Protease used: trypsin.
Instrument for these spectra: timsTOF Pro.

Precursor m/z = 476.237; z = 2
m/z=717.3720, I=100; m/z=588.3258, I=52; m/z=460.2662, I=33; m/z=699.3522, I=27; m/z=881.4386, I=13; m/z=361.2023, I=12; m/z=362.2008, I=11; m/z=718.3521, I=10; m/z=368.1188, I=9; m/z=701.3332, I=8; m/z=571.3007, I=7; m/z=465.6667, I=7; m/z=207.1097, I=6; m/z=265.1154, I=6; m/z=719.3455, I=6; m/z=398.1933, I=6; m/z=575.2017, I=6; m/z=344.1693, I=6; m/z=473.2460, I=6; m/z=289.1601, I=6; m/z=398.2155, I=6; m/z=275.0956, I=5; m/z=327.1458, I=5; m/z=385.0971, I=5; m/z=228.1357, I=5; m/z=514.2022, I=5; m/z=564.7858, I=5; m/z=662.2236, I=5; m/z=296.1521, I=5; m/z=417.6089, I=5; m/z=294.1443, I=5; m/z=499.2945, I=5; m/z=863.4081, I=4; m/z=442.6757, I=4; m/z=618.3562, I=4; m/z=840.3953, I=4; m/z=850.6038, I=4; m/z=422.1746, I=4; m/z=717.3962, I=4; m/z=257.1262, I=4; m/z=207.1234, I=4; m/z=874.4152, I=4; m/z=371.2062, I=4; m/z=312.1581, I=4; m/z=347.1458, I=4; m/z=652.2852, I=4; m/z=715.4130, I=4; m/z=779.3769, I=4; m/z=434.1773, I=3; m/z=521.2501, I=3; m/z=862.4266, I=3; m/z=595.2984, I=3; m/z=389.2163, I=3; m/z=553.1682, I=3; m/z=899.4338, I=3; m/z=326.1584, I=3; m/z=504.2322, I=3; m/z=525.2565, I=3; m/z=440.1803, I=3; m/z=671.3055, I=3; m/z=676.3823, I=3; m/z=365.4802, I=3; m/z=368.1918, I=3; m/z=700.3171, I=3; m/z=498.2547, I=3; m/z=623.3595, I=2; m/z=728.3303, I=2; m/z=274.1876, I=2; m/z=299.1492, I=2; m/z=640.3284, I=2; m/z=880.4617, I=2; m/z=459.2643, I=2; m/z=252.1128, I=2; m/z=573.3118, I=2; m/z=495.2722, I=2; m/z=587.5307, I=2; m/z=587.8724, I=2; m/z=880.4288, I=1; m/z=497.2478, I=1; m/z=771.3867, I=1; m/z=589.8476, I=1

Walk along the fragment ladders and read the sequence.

The precursor sits at m/z 476.237 with charge 2+, so the neutral mass is 950.459 Da.

Take water plus a proton (19.018) as the start and read the y series from the C-terminus:
y2 361.2023: +342.1845 = maybe R + W; order not shown
y3 460.2662: +99.0639 = V
y4 588.3258: +128.0596 = Q
y5 717.3720: +129.0462 = E
y6 880.4288: +163.0568 = Y
Last y ion to MH+: 71.04 = A

Reading, N- to C-terminus: AYEQV[gap 342.1845] (unresolved stretches are given as masses).

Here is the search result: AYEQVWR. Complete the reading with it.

WR accounts for the 342.1845 gap (calc. 342.180).
Total: 950.461 Da calculated, 950.459 Da from the precursor.

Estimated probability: 0.99
Fragment assignments:
mz,ion
717.3720,y5
588.3258,y4
460.2662,y3
699.3522,y5-H2O
361.2023,y2
571.3007,y4-NH3
207.1097,a2
344.1693,y2-NH3
228.1357,internal QV
863.4081,y6-NH3
862.4266,y6-H2O
880.4288,y6